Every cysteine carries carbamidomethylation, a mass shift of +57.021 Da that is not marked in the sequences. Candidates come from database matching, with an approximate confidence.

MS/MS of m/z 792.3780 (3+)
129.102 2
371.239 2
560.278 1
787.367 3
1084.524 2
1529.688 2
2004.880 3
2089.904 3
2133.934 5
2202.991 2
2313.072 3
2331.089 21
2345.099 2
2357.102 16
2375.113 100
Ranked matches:
* KISSEAWPPVGTPPSSESEPVR + a calcium ion in place of two protons (+37.947 Da) (site open) (40%)
Fragment annotation:
ion	m/z
y3	371.24
y15(2+)	787.37
b19	2004.88
y20	2133.93
precursor	2375.11

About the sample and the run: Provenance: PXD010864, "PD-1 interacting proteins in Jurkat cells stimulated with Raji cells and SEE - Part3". Sample origin: Homo sapiens. Recorded for this sample: strain: Jurkat T cells with Raji B cells; material: cell lysate; extract: Strep-Tactin affinity purification of PD-1 complexes. The enzyme used for digestion was trypsin. Which instrument? Orbitrap Fusion Lumos. Peaks come from MaxQuant's processed lists, in which most multiply charged fragments are given as 1+.